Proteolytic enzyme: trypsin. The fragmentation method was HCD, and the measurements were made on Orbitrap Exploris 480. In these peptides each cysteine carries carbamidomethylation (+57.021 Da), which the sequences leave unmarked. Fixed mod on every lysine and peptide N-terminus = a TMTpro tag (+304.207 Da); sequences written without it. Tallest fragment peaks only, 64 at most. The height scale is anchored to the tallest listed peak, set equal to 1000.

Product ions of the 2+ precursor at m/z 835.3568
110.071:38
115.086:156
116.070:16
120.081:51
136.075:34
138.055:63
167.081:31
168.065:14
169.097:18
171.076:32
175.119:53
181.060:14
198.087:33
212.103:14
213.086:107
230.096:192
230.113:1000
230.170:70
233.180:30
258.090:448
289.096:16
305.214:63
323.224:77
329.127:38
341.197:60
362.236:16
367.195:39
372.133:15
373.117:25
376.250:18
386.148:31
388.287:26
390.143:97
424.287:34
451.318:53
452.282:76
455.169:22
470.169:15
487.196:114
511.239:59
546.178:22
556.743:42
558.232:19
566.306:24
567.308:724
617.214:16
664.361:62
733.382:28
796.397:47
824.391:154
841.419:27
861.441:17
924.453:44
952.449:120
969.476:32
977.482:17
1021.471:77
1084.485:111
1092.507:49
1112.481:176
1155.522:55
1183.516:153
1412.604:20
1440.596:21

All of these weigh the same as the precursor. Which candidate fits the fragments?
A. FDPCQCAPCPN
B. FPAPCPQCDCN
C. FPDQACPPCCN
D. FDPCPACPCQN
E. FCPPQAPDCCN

FDPCQCAPCPN, choice A. The b and y ion matches total 12 for A, 1 for B, 2 for C, 4 for D and 1 for E.

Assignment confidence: 99%
Assigned peaks: 230.113 -> y2, 567.308 -> b2, 258.090 -> int(PC), 230.096 -> int(PC-CO), 1112.481 -> b6, 824.391 -> b4, 1183.516 -> b7, 952.449 -> b5, 487.196 -> y4, 1084.485 -> a6, 213.086 -> y2-NH3, 390.143 -> y3, 452.282 -> b1, 305.214 -> intact tag, 664.361 -> b3, 1155.522 -> a7, 120.081 -> immonium F, 796.397 -> a4, 924.453 -> a5, 329.127 -> int(CAP), 424.287 -> a1, 386.148 -> int(PCQ), 373.117 -> y3-NH3, 546.178 -> int(PCQC), 1440.596 -> b9, 1412.604 -> a9, 558.232 -> y5, 169.097 -> int(AP), 289.096 -> int(CQ), 617.214 -> int(PCQCA), 372.133 -> y3-H2O, 470.169 -> y4-NH3, 212.103 -> y2-H2O